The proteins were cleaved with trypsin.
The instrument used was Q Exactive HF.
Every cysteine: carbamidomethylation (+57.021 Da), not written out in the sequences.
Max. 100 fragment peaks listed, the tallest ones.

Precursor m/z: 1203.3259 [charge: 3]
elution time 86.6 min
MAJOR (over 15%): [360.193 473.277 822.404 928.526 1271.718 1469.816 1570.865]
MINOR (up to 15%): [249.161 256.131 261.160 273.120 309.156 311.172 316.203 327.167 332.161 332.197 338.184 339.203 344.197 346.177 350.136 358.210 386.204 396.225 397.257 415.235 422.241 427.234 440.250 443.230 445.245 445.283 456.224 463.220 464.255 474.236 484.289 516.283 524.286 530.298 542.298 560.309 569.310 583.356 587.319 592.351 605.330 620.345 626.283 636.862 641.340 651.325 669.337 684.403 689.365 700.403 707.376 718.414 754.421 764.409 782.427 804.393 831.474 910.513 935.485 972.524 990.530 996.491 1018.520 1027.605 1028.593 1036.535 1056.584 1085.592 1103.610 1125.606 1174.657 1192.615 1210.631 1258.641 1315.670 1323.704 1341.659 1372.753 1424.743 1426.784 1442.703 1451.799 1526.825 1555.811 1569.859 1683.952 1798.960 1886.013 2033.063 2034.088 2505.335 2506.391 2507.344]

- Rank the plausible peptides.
  LAATTFISQGIPVYLFSDITPTPFVPFTVSHLK, probability 99%

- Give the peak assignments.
  y3 at 397.257 | y4 at 484.289 | y5 at 583.356 | y6 at 684.403 | y7 at 831.474 | y8 at 928.526 | y10 at 1174.657 | y11 at 1271.718 | y12 at 1372.753 | y13 at 1469.816 | y14 at 1570.865 | y15 at 1683.952 | y17 at 1886.013 | y18 at 2033.063 | y22 at 2505.335 | b6 at 605.330 | b7 at 718.414 | b10 at 990.530 | b11 at 1103.610 | y8-H2O at 910.513 | y13-H2O at 1451.799 | b4-H2O at 339.203 | b5-H2O at 440.250 | b6-H2O at 587.319 | b7-H2O at 700.403 | b10-H2O at 972.524 | b11-H2O at 1085.592 | int. FI at 261.160 | int. SQG at 273.120 | int. SHL at 338.184 | int. PFV at 344.197 | int. TPF at 346.177 | int. FSD at 350.136 | int. PVY at 360.193 | int. ISQG at 386.204 | int. QGIP at 396.225 | int. PTPF at 443.230 | int. TPFV at 445.245 | int. LFSD at 463.220 | int. IPVY at 473.277 | int. PTPFV at 542.298 | int. PVYLF at 620.345 | int. PFTVSH at 669.337 | int. PFVPFT at 689.365 | int. PVYLFS at 707.376

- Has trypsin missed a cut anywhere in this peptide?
  Count: 0.

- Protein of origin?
  Phosphopentomutase (PGM2, Q96G03), residues 123 to 155.